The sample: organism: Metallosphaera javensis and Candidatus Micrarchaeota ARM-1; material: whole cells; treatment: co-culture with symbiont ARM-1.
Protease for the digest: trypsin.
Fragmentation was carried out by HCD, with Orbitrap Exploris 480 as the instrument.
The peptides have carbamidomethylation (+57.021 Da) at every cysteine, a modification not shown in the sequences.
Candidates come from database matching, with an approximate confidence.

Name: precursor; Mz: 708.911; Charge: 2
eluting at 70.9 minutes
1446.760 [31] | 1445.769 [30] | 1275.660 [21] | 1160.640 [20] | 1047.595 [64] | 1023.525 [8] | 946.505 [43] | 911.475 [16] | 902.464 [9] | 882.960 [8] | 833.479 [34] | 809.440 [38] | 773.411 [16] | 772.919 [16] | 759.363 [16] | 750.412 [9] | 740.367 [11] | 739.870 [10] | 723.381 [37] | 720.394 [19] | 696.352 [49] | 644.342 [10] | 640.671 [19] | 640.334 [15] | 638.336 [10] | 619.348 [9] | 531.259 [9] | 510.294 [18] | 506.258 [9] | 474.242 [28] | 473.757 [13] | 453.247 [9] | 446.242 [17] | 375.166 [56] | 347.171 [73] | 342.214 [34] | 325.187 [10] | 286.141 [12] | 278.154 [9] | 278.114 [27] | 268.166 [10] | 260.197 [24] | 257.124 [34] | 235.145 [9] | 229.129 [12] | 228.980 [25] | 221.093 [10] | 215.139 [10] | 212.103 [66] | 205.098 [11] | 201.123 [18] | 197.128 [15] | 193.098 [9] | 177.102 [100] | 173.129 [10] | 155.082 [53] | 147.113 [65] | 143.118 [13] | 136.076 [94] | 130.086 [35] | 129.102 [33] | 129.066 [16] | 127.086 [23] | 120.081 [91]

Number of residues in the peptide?
Number of residues: 14.

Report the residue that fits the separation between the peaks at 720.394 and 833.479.
It works out to 113.085, which fits leucine or isoleucine (L/I) (residue mass 113.084).

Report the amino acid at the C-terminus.
Lysine (K).

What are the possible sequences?
GAAGITILTLEVMK
Match confidence: 99%
Lower-ranked matches: n/a

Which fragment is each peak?
y1+ (147.11), y2+ (278.15), y5+ (619.35), y6+ (720.39), y7+ (833.48), b2+ (129.07), b4+ (257.12), y1-H2O+ (129.10), y1-NH3+ (130.09), b6-H2O+ (453.25), a4+ (229.13)
Apparently also in the isolation window: GFPGGYVGLDLTHLGESYIK (3+), giving b2+ (205.10), y2+ (260.20), y4+ (510.29), y6+ (696.35), y7+ (809.44), y11+ (1275.66), y13+ (1445.77)